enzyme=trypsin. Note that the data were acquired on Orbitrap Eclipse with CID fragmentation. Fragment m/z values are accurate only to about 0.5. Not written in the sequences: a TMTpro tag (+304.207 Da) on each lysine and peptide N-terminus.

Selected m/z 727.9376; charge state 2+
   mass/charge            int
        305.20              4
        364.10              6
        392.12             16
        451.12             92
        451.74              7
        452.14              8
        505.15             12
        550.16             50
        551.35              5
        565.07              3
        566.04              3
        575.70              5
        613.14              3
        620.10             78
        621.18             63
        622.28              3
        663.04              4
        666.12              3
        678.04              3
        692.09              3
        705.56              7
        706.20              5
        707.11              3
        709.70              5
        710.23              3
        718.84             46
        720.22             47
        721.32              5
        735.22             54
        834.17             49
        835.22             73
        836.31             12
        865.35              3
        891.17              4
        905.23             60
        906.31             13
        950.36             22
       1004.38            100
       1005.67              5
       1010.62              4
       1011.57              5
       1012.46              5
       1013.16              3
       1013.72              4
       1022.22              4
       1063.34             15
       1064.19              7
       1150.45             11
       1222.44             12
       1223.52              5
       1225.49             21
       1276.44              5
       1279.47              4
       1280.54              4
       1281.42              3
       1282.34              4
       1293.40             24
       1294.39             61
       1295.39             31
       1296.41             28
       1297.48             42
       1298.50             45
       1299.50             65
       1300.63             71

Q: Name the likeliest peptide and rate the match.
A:
- SLDDVAVK (firm)

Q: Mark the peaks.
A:
364.10 → a1
392.12 → b1
451.12 → y1
505.15 → b2
550.16 → y2
551.35 → y2 isotope
620.10 → b3
718.84 → precursor-H2O++
720.22 → y4
721.32 → y4 isotope
735.22 → b4
834.17 → b5
835.22 → y5
836.31 → y5 isotope
905.23 → b6
906.31 → b6 isotope
950.36 → y6
1004.38 → b7
1063.34 → y7
1064.19 → y7 isotope